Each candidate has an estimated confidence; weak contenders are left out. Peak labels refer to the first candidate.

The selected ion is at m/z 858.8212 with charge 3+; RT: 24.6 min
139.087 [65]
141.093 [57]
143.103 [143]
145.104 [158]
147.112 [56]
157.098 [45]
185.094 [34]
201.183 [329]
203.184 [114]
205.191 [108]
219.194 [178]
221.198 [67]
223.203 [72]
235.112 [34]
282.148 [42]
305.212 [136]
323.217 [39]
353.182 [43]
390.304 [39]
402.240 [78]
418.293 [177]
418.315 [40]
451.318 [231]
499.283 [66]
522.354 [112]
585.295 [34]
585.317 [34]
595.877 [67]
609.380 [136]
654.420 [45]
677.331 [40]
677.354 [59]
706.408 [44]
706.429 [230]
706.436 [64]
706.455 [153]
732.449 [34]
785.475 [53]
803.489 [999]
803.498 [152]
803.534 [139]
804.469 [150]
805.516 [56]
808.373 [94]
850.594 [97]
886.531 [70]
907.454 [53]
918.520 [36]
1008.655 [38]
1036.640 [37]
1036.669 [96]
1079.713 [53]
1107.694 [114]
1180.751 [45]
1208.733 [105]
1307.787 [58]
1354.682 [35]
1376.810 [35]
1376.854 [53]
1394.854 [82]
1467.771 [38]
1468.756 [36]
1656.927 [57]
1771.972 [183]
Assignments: y1 +K(itraq8) = 451.318 | y2 +A = 522.354 | y3 +S = 609.380 | y4 +P = 706.436 | y5 +P = 803.489 | y6 +D = 918.520 | y11 = 1467.771 | b1 +(itraq8)-L = 418.293 | b2 +K(itraq8) = 850.594 | b4 +GE = 1036.669 | b5 +A = 1107.694 | b6 +T = 1208.733 | b7++ +V = 654.420 | b8 +S = 1394.854 | b10 +FD = 1656.927 | b11 +D = 1771.972 | y5-H2O = 785.475 | b6-H2O++ = 595.877 | b8-H2O = 1376.854 | a1 = 390.304 | a6 = 1180.751 | int. PS-CO = 157.098 | int. PS = 185.094 | int. PPSA = 353.182 | tag ion = 305.212
Assignment: (itraq8)-LK(itraq8)GEATVSFDDPPSAK(itraq8)
Conf.: confident
Modifications: an iTRAQ 8-plex tag on the N-terminus, an iTRAQ 8-plex tag on K2 and an iTRAQ 8-plex tag on K16 | Molecular formula: C94[13C]21H188N27[15N]3O35 | Monoisotopic mass: 2573.4469 Da | Error: -2.0 ppm | Matched intensity: 48% | Bonds covered: 13 of 15 | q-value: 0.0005 | Source protein: FUS RNA binding protein (FUS, A0ABI7YYH2) | Position in protein: 323-338 | Precursor neutral mass: 2573.442 Da | Residues the ladder does not order: G3-E4, F9-D10

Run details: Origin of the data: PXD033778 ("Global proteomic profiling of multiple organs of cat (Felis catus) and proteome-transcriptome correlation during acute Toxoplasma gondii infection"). The sample comes from Felis catus. The sample: time: 7 days post-infection. Proteolytic enzyme: trypsin. Measured on TripleTOF 5600.